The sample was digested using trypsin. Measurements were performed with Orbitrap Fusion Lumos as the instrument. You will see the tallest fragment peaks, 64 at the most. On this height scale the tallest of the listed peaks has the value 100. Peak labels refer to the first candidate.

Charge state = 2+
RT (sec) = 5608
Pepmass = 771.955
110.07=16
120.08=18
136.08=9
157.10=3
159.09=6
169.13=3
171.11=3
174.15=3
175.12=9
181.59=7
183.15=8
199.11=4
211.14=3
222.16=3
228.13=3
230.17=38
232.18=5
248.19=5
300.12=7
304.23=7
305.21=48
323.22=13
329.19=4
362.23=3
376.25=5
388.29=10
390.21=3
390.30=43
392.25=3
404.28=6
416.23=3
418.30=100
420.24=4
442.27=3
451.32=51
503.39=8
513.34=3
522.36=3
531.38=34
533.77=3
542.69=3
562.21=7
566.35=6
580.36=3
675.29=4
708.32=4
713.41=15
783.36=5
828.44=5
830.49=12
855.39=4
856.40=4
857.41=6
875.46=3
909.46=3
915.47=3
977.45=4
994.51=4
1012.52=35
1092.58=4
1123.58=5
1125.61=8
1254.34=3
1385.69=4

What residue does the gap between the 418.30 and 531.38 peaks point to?
The two peaks differ by 113.08; this matches leucine or isoleucine (L/I), residue mass 113.08.

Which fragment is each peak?
y1 451.32
y2 566.35
y3 713.41
y4 828.44
y5 915.47
y6 1012.52
y7 1125.61
b1 418.30
b2 531.38
b5 830.49
b7 1092.58
y6-H2O 994.51
a1 390.30
a2 503.39
int LP-CO 183.15
int LP 211.14
int PSD 300.12
int PSDFD 562.21
imm(F) 120.08
whole tag 305.21

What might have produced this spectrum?
#1 [TMTpro]-LLPSDFDK[TMTpro] (confidence 99%)

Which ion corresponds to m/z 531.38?
The annotation at m/z 531.38 is b2, which stands for the first 2 residues (LL), charge 1+.

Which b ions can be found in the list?
b1, b2, b5 and b7.

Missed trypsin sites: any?
The peptide contains none.

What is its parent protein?
SH3 domain-containing kinase-binding protein 1 (Sh3kbp1, Q8R550), residues 369 to 376.